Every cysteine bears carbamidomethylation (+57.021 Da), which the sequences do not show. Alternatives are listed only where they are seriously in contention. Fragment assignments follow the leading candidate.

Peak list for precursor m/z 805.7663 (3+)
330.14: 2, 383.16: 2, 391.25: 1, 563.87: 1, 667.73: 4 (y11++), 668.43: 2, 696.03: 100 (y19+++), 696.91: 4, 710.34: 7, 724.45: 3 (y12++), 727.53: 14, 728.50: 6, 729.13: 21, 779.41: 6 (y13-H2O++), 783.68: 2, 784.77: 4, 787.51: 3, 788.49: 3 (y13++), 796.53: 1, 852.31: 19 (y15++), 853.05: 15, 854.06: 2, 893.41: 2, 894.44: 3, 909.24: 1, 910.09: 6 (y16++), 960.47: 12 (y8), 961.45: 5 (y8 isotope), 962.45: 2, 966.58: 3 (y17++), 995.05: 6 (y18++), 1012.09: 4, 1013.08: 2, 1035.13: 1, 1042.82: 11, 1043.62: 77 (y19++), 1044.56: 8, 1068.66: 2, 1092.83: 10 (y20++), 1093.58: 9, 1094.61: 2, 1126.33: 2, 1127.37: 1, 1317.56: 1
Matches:
* MVVPGLDGAQIPR[+6.0201]DPSQQELPR[+6.0201] (99%)
Modified residues: a heavy SILAC label on R13 and a heavy SILAC label on R22 | Precursor error: -0.3 ppm | Share of listed intensity explained: 65% | Cleavages seen: 10 of 21 | Protein: Fatty acid synthase (FASN, P49327) | Species: Homo sapiens | Measured neutral mass: 2414.277 Da | Order not fixed by the main ion series: M1-V2, G8-A9, P12-D14, P15-R22

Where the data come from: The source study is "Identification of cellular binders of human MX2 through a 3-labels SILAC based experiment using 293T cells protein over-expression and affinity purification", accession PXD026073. Taxonomy: Homo sapiens. Experimental condition: strain: 293T; material: cell lysate; extract: streptavidin affinity purification. The sample was digested using trypsin. Measured on LTQ Orbitrap Velos. MS2 resolution: low (0.5 m/z tolerance).